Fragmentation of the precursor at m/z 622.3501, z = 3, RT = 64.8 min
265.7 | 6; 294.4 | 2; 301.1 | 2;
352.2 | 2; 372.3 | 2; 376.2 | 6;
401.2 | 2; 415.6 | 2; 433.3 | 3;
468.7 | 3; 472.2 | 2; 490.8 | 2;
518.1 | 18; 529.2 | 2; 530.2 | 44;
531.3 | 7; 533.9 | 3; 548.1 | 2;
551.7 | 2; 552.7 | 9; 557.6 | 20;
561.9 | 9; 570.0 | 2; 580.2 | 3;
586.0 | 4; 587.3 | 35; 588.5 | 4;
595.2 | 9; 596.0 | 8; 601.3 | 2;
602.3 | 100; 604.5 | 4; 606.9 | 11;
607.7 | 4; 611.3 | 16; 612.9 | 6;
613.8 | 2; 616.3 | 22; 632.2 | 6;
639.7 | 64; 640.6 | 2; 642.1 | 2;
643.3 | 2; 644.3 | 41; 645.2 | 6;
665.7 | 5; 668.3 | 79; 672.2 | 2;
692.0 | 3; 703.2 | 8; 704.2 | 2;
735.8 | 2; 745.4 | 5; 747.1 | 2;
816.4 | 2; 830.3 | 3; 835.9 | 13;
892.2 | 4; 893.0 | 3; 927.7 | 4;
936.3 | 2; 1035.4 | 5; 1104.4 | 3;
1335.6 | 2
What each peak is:
376.2,y1
433.3,y2
530.2,y3
265.7,y3 2+
587.3,y4
644.3,y5
830.3,y7
936.3,b7
468.7,b7 2+
1035.4,b8
518.1,b8 2+
561.9,b9 2+
611.3,b10 2+
639.7,b11 2+
1335.6,b12
668.3,b12 2+
745.4,b14 2+
552.7,b9-H2O 2+
602.3,b10-H2O 2+
616.3,parent-H2O 3+
531.3,y3 M+1
588.5,y4 M+1
645.2,y5 M+1
Best candidate: (tmt)-GSFGMQVVSVGGPGK(tmt) (very high)
PTMs: a TMT 6/10/11-plex tag on the N-terminus and a TMT 6/10/11-plex tag on K15
Molecular formula: C77[13C]8H139N19[15N]2O23S
Calculated monoisotopic mass: 1864.0282 Da
Bond coverage: 8 of 14
Protein's organism: Mus musculus
Residues whose order the peaks leave open: G1-V7

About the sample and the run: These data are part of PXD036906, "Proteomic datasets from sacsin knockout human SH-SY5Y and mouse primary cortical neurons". The biological source of the sample is Mus musculus. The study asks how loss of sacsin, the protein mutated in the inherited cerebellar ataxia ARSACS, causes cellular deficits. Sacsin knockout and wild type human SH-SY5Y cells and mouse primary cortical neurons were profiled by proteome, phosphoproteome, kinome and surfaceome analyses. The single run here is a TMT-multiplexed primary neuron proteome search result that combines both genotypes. Cleavage enzyme: trypsin. The fragments were produced by CID. Fragments were measured at unit resolution, so match them within 0.5 m/z.